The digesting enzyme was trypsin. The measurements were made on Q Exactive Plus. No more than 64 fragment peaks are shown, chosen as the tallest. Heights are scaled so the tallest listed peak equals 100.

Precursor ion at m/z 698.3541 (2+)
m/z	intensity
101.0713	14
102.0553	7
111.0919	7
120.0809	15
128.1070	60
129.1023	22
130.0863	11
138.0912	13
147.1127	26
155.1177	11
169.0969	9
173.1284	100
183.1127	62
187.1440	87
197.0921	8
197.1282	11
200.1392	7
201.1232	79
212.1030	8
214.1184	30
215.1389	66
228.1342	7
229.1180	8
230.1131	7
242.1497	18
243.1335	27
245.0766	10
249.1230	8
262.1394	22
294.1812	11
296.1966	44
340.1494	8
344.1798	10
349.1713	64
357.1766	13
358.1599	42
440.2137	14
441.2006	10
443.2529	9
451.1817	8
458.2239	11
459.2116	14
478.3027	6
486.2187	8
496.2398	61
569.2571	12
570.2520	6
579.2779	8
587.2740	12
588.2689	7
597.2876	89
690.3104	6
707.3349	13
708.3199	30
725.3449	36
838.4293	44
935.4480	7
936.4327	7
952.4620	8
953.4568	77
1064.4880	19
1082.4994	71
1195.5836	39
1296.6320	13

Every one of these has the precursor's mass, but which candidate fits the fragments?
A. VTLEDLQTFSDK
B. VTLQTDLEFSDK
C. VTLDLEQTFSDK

A fits best.

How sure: 99%
Ions assigned: 101.0713: immonium Q, 102.0553: immonium E, 120.0809: immonium F, 129.1023: y1-H2O, 130.0863: y1-NH3, 147.1127: y1, 173.1284: a2, 183.1127: b2-H2O, 187.1440: int(TL-CO), 197.1282: int(TL-H2O), 201.1232: b2, 212.1030: int(QT-H2O), 215.1389: int(TL), 229.1180: int(DL), 230.1131: int(QT), 242.1497: int(LQ), 243.1335: int(LE), 245.0766: int(ED), 249.1230: int(TF), 262.1394: y2, 296.1966: b3-H2O, 340.1494: int(LED-H2O), 344.1798: int(TLE), 349.1713: y3, 357.1766: int(DLQ), 358.1599: int(LED), 443.2529: b4, 451.1817: int(TFSD), 458.2239: int(DLQT), 459.2116: int(TLED), 486.2187: int(EDLQ), 496.2398: y4, 579.2779: y5-H2O, 597.2876: y5, 707.3349: y6-H2O, 708.3199: y6-NH3, 725.3449: y6, 838.4293: y7, 935.4480: y8-H2O, 936.4327: y8-NH3, 953.4568: y8, 1064.4880: y9-H2O, 1082.4994: y9, 1195.5836: y10, 1296.6320: y11